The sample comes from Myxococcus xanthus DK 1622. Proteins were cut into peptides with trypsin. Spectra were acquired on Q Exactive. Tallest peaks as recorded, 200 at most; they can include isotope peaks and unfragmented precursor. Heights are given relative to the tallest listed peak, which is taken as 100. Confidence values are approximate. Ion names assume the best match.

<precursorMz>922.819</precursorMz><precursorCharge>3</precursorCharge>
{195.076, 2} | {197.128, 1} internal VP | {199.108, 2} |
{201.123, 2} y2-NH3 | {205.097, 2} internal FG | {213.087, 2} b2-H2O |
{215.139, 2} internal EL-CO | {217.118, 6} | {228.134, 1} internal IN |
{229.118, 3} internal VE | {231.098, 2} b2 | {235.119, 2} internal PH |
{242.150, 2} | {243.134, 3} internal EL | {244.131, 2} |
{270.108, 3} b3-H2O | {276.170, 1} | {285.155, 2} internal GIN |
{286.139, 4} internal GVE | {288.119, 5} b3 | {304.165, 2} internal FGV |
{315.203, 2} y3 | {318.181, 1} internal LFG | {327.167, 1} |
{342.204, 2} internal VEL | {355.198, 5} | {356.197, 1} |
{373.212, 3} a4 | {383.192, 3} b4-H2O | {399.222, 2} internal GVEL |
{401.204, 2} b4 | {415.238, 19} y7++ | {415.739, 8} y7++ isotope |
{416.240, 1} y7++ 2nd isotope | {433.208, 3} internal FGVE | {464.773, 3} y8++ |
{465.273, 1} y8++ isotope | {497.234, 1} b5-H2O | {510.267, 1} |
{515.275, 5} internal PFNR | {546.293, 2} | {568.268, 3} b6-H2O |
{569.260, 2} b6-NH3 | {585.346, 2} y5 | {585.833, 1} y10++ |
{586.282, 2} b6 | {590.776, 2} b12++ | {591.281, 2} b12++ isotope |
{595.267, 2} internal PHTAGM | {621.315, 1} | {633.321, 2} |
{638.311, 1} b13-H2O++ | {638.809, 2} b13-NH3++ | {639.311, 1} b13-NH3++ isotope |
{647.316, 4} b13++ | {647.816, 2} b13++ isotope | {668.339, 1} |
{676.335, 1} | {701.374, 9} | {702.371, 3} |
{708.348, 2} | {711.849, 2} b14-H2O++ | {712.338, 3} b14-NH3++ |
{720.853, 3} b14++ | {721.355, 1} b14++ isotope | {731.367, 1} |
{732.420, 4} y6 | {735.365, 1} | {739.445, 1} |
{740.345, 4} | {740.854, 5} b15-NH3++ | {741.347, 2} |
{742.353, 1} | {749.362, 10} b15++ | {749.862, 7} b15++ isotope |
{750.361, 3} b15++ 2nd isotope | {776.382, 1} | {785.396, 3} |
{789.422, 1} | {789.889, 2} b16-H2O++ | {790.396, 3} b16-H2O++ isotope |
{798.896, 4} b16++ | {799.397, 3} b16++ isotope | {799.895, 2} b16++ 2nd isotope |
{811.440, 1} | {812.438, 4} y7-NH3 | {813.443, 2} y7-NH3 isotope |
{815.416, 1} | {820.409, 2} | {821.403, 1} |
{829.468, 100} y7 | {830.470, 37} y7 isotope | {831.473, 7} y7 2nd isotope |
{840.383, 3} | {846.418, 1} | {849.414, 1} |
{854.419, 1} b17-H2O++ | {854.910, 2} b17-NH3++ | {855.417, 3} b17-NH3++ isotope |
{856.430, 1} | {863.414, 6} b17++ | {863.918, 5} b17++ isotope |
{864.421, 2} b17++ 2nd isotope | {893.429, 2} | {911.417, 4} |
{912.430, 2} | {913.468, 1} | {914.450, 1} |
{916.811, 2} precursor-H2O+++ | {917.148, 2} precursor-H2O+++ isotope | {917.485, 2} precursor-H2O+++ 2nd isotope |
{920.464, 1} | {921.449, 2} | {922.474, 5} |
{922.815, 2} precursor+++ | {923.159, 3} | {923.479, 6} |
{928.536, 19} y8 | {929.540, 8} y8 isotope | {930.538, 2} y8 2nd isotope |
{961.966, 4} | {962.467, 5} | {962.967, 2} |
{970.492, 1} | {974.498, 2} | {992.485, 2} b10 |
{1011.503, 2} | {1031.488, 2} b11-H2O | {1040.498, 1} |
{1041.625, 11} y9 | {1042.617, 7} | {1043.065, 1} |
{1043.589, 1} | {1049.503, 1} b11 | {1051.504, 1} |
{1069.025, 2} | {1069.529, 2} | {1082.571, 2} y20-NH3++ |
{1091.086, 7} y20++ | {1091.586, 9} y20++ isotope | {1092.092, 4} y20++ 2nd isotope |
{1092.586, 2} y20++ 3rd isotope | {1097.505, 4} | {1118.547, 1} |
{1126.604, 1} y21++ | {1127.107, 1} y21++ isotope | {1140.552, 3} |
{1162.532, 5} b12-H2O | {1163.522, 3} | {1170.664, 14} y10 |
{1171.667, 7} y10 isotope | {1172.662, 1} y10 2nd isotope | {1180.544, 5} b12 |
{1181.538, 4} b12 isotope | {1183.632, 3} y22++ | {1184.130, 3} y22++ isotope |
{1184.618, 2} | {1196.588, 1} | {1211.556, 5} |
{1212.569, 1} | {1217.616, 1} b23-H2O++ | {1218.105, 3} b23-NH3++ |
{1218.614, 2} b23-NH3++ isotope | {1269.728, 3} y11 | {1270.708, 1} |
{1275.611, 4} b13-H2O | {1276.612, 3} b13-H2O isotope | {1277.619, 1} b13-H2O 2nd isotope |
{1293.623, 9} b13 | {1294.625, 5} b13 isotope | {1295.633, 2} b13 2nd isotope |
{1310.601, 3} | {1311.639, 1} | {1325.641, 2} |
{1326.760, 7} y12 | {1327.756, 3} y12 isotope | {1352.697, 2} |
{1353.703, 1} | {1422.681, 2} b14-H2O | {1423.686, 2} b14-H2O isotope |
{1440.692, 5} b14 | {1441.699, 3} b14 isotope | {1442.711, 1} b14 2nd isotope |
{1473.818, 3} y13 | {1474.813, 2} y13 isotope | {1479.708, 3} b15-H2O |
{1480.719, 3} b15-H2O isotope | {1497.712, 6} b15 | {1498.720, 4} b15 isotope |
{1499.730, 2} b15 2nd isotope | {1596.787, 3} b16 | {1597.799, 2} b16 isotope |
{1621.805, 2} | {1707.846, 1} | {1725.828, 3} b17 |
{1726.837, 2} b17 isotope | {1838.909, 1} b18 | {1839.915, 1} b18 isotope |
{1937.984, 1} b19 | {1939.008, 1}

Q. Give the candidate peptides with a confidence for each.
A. ETGINAPHTAGMLFGVELVPFNRPAK
Match confidence: 0.99

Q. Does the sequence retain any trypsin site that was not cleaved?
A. None.

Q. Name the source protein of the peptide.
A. Porin (MXAN_3553, Q1D6H7), residues 279 to 304.